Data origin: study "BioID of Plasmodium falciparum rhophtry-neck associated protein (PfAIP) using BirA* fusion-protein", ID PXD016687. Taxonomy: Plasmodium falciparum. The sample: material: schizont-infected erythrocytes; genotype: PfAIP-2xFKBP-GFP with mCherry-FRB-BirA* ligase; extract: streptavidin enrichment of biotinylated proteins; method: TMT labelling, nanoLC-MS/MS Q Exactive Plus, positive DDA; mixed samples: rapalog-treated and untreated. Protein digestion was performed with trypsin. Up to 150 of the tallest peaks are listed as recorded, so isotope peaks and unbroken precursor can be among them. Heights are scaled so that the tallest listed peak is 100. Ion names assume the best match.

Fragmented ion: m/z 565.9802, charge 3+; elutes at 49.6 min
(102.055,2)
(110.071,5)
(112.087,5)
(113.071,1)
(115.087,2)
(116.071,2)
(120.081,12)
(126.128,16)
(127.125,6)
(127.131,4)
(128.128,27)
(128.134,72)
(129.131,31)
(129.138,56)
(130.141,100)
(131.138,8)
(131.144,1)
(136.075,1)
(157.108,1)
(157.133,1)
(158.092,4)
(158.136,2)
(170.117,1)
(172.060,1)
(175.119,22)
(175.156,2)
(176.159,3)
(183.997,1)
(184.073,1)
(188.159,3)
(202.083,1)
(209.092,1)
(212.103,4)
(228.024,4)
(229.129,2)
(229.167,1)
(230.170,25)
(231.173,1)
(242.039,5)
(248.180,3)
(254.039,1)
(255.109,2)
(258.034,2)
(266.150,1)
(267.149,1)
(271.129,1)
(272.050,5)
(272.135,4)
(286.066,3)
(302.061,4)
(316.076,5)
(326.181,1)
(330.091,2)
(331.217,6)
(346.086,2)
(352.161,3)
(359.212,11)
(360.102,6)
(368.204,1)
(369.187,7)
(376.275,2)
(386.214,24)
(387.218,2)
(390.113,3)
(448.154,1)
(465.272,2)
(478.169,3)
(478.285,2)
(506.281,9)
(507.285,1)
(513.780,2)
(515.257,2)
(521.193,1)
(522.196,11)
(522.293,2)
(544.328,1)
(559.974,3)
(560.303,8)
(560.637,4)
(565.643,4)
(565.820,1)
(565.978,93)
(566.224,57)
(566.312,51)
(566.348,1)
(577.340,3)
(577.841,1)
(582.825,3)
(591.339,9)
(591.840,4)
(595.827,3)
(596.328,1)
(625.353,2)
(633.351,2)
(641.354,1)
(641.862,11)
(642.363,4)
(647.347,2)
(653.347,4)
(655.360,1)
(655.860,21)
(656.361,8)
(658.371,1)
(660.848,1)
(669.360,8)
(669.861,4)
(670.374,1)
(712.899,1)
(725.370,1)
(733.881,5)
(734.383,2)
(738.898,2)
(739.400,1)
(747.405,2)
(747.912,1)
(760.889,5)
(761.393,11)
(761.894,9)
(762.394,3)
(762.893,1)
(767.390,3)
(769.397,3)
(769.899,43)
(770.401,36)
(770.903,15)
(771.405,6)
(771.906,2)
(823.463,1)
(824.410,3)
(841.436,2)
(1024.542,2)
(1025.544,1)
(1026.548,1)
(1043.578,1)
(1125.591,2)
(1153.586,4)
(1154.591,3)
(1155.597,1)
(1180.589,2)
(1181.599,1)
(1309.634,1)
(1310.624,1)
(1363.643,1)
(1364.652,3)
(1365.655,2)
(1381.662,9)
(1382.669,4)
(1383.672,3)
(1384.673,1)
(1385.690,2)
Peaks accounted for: Imm-E (102.055) | Imm-R-NH3 (112.087) | Imm-F (120.081) | reporter (126.128) | reporter (127.125) | reporter (127.131) | reporter (128.128) | reporter (128.134) | reporter (129.131) | reporter (129.138) | reporter (130.141) | reporter (131.138) | reporter (131.144) | y1-H2O (157.108) | y1-NH3 (158.092) | y1 (175.119) | internal PN (212.103) | tag ion (230.170) | tag ion isotope (231.173) | y2-NH3 (272.135) | a1 (331.217) | b1 (359.212) | y3-H2O (368.204) | y3-NH3 (369.187) | y3 (386.214) | y3 isotope (387.218) | y6^2+ (465.272) | a2 (478.285) | b2 (506.281) | b2 isotope (507.285) | y7-NH3^2+ (513.780) | y4 (515.257) | y7^2+ (522.293) | internal GK(tmt)E (544.328) | precursor-H2O^3+ (559.974) | precursor-NH3^3+ (560.303) | precursor-NH3^3+ isotope (560.637) | precursor^3+ (565.978) | precursor^3+ isotope (566.312) | b6-NH3^2+ (582.825) | b6^2+ (591.339) | b6^2+ isotope (591.840) | y8^2+ (595.827) | y8^2+ isotope (596.328) | a3 (625.353) | b7-NH3^2+ (647.347) | b3 (653.347) | b7^2+ (655.860) | b7^2+ isotope (656.361) | internal NGK(tmt)E (658.371) | y9-NH3^2+ (660.848) | y9^2+ (669.360) | y9^2+ isotope (669.861) | a4 (739.400) | b4 (767.390) | b5 (824.410) | y7-NH3 (1026.548) | y7 (1043.578)
Best match: (tmt)-EFFNGK(tmt)EPNR (very strong)
Modified residues: a TMT 6/10/11-plex tag on the N-terminus and a TMT 6/10/11-plex tag on K6
Chemical formula: C71[13C]8H120N18[15N]2O21
Mass error: +2.5 ppm
Explained intensity: 65%
Bonds covered: 8 of 9
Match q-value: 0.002